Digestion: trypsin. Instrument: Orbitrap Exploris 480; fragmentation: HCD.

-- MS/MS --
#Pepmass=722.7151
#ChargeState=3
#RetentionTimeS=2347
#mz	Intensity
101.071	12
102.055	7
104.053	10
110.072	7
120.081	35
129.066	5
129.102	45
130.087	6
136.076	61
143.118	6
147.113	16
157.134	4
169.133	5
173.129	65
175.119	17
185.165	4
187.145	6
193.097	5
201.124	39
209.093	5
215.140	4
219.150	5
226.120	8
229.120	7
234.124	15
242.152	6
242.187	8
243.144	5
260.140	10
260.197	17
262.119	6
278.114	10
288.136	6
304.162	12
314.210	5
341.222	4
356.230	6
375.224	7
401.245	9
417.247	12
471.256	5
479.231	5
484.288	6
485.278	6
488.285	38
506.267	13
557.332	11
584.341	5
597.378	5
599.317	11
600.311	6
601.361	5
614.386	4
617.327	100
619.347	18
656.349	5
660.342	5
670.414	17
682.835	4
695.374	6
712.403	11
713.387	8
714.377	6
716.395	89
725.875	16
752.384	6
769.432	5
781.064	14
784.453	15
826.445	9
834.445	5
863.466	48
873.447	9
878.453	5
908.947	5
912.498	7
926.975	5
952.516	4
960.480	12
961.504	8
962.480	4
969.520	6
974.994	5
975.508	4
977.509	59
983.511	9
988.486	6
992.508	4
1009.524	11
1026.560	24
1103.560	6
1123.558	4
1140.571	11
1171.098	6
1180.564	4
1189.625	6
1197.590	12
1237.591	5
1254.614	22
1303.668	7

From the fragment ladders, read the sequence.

The precursor's neutral mass is 2165.123 Da, given m/z 722.7151 and charge 3+.

y ions read from the C-terminal end; the starting point is water plus a proton (19.018):
y1 175.119: +156.101 = R
y2 304.162: +129.043 = E
y3 417.247: +113.085 = L/I
y4 488.285: +71.038 = A
y5 617.327: +129.042 = E
y6 716.395: +99.068 = V
y7 863.466: +147.071 = F
y8 977.509: +114.043 = N
y9 1140.571: +163.062 = Y
y10 1197.590: +57.019 = G
y11 1254.614: +57.024 = G
Going from the last y ion to the whole peptide (MH+): 911.52 = an open gap

b ladder, starting at 1.007 for a proton, read from the N-terminus:
b2 201.124: +200.117 = a mass that would fit L/I + S, or T + V
b3 314.210: +113.086 = L/I
b5 557.332: +243.122 = a mass that would fit D + K, or R + S
b6 670.414: +113.082 = L/I
b7 784.453: +114.039 = N
b 1026.560: +242.107 = a mass that would fit E + L/I, or N + Q
b 1189.625: +163.065 = Y
b 1303.668: +114.043 = N

The complement of y 1254.614 lies 128.07 from b 784.453: Q

Putting the steps together: {200.117}L{243.122}LNQGGYNFVEALER. This is not a full sequence. Any L could be I.

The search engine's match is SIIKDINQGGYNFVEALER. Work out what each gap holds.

Gap 200.117 -> SI (200.116)
Gap 243.122 -> KD (243.122)
The peptide's calculated mass is 2165.112 Da.

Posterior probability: 99%
Marked peaks: {"imm(Q)": 101.071, "imm(E)": 102.055, "imm(F)": 120.081, "imm(Y)": 136.076, "a2": 173.129, "y1": 175.119, "b2": 201.124, "int. DI": 229.120, "int. NF-CO": 234.124, "int. IK": 242.187, "int. NF": 262.119, "int. YN": 278.114, "y2": 304.162, "b3": 314.210, "y3": 417.247, "y4-NH3": 471.256, "b9++": 485.278, "y4": 488.285, "b5": 557.332, "y5-H2O": 599.317, "y5": 617.327, "b6": 670.414, "y12-H2O++": 682.835, "y6": 716.395, "b13++": 725.875, "b7": 784.453, "y7": 863.466, "y16++": 926.975, "b9-NH3": 952.516, "y8-NH3": 960.480, "y17-NH3++": 974.994, "y8": 977.509, "y17++": 983.511, "b10-NH3": 1009.524, "b10": 1026.560, "y9": 1140.571, "y10-NH3": 1180.564, "b11": 1189.625, "y10": 1197.590, "y11-NH3": 1237.591, "y11": 1254.614, "b12": 1303.668}